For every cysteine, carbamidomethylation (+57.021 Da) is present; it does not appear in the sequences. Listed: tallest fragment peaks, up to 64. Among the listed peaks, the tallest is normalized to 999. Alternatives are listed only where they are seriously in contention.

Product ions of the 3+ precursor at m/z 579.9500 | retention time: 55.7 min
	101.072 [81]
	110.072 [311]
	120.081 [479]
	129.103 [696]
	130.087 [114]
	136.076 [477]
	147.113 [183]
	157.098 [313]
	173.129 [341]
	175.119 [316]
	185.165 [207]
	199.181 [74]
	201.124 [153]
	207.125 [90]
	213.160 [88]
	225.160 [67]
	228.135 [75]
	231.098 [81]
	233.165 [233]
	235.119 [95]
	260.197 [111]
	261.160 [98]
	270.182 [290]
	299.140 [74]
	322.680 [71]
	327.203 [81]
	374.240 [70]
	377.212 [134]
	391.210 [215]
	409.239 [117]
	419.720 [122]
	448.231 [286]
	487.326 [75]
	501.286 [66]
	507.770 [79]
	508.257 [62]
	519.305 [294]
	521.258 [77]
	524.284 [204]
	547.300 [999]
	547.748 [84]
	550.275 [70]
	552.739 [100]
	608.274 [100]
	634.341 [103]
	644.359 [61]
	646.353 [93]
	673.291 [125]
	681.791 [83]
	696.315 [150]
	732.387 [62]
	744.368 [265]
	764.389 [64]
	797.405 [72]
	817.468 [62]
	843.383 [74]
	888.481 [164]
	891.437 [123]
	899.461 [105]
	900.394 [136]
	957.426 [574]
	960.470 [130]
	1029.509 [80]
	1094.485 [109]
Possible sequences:
  RFGSVPHGGFGMGFER | very strong, 99%
Modifications: none
Precursor error: +4.4 ppm
Share of listed intensity explained: 39%
Cleavages seen: 10 of 15
Order not shown by the fragments: R1-S4, G13-E15
What each peak is:
175.119 y1
508.257 y4
696.315 y6
843.383 y7
957.426 y9
1094.485 y10
547.748 y10²⁺
448.231 b4
547.300 b5
644.359 b6
322.680 b6²⁺
391.210 b7²⁺
419.720 b8²⁺
550.275 b11²⁺
764.389 b7-NH3
519.305 a5
110.072 imm. H
120.081 imm. F

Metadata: The analysed material came from Homo sapiens. Sample conditions: material: bladder tissue; method: LC-MS/MS, Q Exactive HF. Proteolysis was carried out with trypsin. Fragmentation | HCD.